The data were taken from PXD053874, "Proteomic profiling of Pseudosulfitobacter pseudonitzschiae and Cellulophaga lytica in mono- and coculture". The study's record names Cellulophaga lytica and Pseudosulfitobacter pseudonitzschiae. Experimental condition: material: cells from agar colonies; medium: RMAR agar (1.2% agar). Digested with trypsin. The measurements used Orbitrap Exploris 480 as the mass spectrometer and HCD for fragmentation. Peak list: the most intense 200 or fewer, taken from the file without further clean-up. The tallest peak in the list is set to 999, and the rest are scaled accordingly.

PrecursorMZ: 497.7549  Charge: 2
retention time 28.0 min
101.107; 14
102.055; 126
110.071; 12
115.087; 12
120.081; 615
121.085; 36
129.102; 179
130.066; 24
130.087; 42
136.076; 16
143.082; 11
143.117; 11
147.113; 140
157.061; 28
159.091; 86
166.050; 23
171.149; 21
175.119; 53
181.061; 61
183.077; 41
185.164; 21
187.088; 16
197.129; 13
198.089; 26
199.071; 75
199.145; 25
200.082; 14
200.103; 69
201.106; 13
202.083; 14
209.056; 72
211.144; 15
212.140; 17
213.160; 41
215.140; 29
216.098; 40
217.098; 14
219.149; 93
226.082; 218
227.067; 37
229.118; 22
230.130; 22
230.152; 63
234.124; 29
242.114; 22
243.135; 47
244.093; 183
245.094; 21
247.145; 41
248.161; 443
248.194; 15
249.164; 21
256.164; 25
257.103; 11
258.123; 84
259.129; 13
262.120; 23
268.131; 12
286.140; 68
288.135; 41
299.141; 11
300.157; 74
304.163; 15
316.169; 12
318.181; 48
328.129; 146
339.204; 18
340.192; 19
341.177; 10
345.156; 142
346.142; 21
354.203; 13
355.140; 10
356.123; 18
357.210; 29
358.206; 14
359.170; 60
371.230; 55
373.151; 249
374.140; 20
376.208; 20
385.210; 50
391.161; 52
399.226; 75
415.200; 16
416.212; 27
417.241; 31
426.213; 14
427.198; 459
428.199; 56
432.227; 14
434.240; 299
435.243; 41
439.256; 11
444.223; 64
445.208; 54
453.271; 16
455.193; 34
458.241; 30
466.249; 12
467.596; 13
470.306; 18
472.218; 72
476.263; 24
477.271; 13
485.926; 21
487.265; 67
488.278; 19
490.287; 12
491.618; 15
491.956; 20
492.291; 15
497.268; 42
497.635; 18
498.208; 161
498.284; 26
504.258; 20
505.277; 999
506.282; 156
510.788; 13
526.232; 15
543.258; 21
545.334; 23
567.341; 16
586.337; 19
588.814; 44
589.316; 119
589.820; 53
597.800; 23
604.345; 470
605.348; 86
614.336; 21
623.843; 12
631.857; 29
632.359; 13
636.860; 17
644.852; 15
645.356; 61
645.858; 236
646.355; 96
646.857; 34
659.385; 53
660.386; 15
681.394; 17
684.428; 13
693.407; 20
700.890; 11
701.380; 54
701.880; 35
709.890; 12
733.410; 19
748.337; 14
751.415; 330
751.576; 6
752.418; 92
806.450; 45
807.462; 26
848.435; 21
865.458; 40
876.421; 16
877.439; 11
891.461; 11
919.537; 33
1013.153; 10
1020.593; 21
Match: ENFVAWTK, 99%
Modifications: none; Precursor mass error: +3.3 ppm; Explained intensity: 58%; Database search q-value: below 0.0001; Source protein: Processing peptidase (Celly_1022, F0RE89); Protein positions: 235-242
Annotated peaks: 101.107: immonium K; 102.055: a1+; 120.081: immonium F; 121.085: immonium F iso1; 129.102: y1-H2O+; 130.087: y1-NH3+; 147.113: y1+; 159.091: immonium W; 216.098: a2+; 219.149: FV-CO internal; 226.082: b2-H2O+; 227.067: b2-NH3+; 230.130: AW-CO internal; 230.152: y2-H2O+; 234.124: NF-CO internal; 244.093: b2+; 245.094: b2+ iso1; 247.145: FV internal; 248.161: y2+; 249.164: y2+ iso1; 258.123: AW internal; 259.129: AW internal iso1; 262.120: NF internal; 288.135: WT internal; 318.181: FVA internal; 359.170: AWT internal; 373.151: b3-H2O+; 376.208: y6++; 391.161: b3+; 432.227: NFVA internal; 434.240: y3+; 435.243: y3+ iso1; 458.241: VAWT internal; 472.218: b4-H2O+; 487.265: y4-H2O+; 504.258: FVAW internal; 505.277: y4+; 506.282: y4+ iso1; 543.258: b5-H2O+; 586.337: y5-H2O+; 604.345: y5+; 605.348: y5+ iso1; 733.410: y6-H2O+; 751.415: y6+; 752.418: y6+ iso1; 848.435: y7-NH3+; 865.458: y7+
Probably co-isolated: KVELTLFNKIER (3+), giving 175.119: y1+; 304.163: y2+; 659.385: y5+; 684.428: b6+; 806.450: y6+; 919.537: y7+